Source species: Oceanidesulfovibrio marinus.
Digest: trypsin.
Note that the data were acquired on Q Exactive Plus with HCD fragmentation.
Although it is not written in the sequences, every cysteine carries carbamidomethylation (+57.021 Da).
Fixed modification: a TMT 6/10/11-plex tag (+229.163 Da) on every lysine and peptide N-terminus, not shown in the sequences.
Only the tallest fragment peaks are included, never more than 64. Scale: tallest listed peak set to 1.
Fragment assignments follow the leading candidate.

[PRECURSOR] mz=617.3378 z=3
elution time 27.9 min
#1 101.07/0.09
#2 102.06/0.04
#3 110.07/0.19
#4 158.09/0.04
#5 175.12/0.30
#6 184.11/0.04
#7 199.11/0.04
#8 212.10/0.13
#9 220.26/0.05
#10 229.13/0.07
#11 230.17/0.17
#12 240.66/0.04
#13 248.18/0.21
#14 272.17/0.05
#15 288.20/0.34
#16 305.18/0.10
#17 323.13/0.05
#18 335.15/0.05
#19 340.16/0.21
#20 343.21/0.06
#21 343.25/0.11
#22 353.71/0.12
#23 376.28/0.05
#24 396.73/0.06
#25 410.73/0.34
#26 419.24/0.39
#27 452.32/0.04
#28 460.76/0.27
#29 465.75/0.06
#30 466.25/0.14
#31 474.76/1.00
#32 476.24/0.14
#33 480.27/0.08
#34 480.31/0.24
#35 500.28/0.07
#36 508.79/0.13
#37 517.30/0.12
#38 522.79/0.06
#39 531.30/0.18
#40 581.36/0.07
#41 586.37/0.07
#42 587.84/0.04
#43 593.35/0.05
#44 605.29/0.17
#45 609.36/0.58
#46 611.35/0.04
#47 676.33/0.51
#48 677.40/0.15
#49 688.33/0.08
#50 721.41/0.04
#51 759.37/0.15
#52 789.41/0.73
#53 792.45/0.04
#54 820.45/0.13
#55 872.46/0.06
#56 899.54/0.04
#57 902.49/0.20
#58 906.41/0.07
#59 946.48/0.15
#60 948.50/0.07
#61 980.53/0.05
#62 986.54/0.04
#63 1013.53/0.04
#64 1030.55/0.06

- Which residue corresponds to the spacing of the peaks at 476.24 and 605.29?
  The distance between the peaks is 129.05, which fits the residue mass of glutamate (E), 129.04.

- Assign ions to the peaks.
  {"175.12": "y1+", "476.24": "y4+", "605.29": "y5+", "676.33": "y6+", "789.41": "y7+", "902.49": "y8+", "1030.55": "y9+", "343.25": "b1+", "480.31": "b2+", "240.66": "b2++", "609.36": "b3+", "305.18": "b3++", "353.71": "b4++", "820.45": "b5+", "410.73": "b5++", "948.50": "b6+", "474.76": "b6++", "531.30": "b7++", "587.84": "b8++", "158.09": "y1-NH3+", "1013.53": "y9-NH3+", "465.75": "b6-H2O++", "466.25": "b6-NH3++", "522.79": "b7-NH3++", "452.32": "a2+", "581.36": "a3+", "184.11": "internal PN-CO", "212.10": "internal PN", "340.16": "internal PNQ", "101.07": "imm Q", "102.06": "imm E", "110.07": "imm H", "230.17": "whole tag"}

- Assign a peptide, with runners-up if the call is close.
  LHEPNQILAETAER (99%)